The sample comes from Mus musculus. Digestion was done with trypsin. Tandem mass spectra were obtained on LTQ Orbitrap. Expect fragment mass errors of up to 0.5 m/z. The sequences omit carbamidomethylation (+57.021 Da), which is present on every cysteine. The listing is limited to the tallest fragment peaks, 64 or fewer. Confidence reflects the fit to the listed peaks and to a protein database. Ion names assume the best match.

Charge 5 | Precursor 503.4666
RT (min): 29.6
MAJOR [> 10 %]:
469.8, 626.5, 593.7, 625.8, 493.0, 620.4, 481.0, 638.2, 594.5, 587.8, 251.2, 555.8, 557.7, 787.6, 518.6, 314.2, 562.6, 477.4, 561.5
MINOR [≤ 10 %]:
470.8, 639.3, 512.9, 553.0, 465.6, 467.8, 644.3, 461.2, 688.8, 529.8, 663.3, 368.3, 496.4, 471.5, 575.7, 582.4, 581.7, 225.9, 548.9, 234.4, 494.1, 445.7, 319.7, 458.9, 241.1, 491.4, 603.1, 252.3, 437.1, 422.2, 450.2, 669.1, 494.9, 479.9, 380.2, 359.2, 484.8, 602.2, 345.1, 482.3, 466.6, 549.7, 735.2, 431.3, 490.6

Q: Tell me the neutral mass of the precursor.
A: Computed: 2512.297 Da. Method: (m/z − 1.00728) × 5.

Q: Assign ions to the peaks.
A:
mz,ion
450.2,y4
587.8,y11++
561.5,y15+++
593.7,y16+++ +P
626.5,y17+++ +P
251.2,b2 +LH
380.2,b3 +E
638.2,b5 +EE
735.2,b6 +P
787.6,b13++
557.7,b14+++ +P
481.0,b8++ or y13+++
620.4,b5-H2O or y17-H2O+++
639.3,b5 M+1

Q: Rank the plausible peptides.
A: LHEEEPPQNMK[Label:13C(6)]PHPGSDK[Label:13C(6)]PLSK[Label:13C(6)]
Assignment confidence: confident

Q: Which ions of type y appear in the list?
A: y4, y11, y15, y16 and y17.